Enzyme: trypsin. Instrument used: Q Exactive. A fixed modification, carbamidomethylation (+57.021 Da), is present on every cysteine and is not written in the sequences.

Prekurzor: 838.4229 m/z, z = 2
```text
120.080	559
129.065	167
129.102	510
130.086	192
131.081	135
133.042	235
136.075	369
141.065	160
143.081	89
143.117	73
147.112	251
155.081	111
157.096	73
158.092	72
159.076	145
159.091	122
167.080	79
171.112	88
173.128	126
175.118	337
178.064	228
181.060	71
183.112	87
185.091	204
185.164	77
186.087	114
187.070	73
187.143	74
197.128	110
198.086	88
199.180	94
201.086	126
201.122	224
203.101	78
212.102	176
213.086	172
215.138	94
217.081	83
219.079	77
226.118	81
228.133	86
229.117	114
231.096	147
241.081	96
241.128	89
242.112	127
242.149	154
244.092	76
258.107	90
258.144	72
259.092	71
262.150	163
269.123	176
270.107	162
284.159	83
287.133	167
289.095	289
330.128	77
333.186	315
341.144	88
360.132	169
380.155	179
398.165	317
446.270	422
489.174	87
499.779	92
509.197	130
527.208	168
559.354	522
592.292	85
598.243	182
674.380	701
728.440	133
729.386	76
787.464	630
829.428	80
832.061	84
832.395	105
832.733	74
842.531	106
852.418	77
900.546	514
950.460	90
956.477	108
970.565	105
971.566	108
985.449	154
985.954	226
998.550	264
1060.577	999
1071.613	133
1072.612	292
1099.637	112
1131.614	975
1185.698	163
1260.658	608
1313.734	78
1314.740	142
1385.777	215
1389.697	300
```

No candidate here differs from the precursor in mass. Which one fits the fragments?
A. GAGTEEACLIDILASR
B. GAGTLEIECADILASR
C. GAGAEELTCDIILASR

Option A.

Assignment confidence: near certain, 99%
What each peak is:
* 129.065 = b2
* 131.081 = int. GT-CO
* 133.042 = C(cam) immonium
* 141.065 = int. GT-H2O
* 158.092 = a3
* 159.076 = int. GT
* 175.118 = y1
* 186.087 = b3
* 201.086 = int. EA
* 201.122 = int. ID-CO
* 203.101 = int. TE-CO
* 213.086 = int. TE-H2O
* 229.117 = int. ID
* 231.096 = int. TE
* 241.081 = int. EE-H2O
* 259.092 = int. EE
* 262.150 = y2
* 269.123 = b4-H2O
* 287.133 = b4
* 330.128 = int. EEA
* 333.186 = y3
* 398.165 = b5-H2O
* 446.270 = y4
* 527.208 = b6-H2O
* 559.354 = y5
* 598.243 = b7-H2O
* 674.380 = y6
* 787.464 = y7
* 900.546 = y8
* 1060.577 = y9
* 1131.614 = y10
* 1260.658 = y11
* 1389.697 = y12
Probably mixed in: CQAELTELAQLIQR [z=2] - b2 289.095, b3 360.132, b4 489.174, y6 728.440, y8 970.565, y9 1071.613, y11 1313.734